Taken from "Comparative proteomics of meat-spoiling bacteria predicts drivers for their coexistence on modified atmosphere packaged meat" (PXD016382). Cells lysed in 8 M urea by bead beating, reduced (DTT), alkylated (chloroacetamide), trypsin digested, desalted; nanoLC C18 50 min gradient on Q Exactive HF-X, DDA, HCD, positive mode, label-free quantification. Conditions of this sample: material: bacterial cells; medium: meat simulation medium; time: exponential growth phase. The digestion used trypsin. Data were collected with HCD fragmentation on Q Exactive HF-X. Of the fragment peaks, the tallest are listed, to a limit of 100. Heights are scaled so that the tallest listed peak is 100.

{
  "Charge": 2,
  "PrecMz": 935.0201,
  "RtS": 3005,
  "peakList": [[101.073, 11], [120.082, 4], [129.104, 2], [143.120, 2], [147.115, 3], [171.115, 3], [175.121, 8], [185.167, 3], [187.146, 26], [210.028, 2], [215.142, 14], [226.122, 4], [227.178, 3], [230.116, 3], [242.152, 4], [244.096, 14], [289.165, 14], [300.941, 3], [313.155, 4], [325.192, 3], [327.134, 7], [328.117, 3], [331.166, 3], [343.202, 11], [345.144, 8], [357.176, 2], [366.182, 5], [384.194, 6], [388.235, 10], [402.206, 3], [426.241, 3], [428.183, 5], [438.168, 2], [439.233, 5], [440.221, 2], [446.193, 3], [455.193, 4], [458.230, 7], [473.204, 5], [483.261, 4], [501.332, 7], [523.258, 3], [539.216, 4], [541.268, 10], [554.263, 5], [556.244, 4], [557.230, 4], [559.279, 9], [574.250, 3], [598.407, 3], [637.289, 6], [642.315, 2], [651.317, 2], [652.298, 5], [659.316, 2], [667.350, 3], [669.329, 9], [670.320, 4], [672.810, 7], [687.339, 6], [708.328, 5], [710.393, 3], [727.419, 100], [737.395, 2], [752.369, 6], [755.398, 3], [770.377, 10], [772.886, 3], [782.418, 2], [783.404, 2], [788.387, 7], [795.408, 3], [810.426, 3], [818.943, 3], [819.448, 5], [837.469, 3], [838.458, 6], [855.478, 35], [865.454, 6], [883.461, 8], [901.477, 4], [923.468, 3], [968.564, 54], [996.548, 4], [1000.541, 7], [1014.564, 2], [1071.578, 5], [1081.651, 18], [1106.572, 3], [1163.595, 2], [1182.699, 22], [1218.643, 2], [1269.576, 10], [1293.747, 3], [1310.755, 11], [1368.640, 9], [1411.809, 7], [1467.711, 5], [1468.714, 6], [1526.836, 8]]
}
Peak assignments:
| m/z | ion |
|---|---|
| 175.121 | y1 |
| 289.165 | y2 |
| 388.235 | y3 |
| 727.419 | y6 |
| 855.478 | y7 |
| 968.564 | y8 |
| 1081.651 | y9 |
| 1182.699 | y10 |
| 1310.755 | y11 |
| 1411.809 | y12 |
| 1526.836 | y13 |
| 215.142 | b2 |
| 343.202 | b3 |
| 458.230 | b4 |
| 559.279 | b5 |
| 687.339 | b6 |
| 788.387 | b7 |
| 901.477 | b8 |
| 1014.564 | b9 |
| 710.393 | y6-17 |
| 837.469 | y7-18 |
| 838.458 | y7-17 |
| 818.943 | y14-18^2 |
| 325.192 | b3-18 |
| 440.221 | b4-18 |
| 541.268 | b5-18 |
| 669.329 | b6-18 |
| 770.377 | b7-18 |
| 883.461 | b8-18 |
| 996.548 | b9-18 |
| 187.146 | a2 |
| 226.122 | QP internal |
| 227.178 | IL internal |
| 230.116 | TQ internal |
| 242.152 | IQ internal |
| 244.096 | QD internal |
| 313.155 | TQT-18 internal |
| 327.134 | QDT-18 internal |
| 331.166 | TQT internal |
| 345.144 | QDT internal |
| 446.193 | DTQT internal |
| 473.204 | QDTQ internal |
| 101.073 | immonium Q |
| 819.448 | y14-18^2 iso1 |
Proposed peptide: TIQDTQTILQPELVNR
Reliability: firm, 99%
PTMs: none | Explained intensity: 70% | Bonds covered: 12 of 15 | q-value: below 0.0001 | Taxon: Leuconostoc gelidum | Neutral mass: 1868.026 Da | Order not shown by the fragments: T1-I2, P11-L13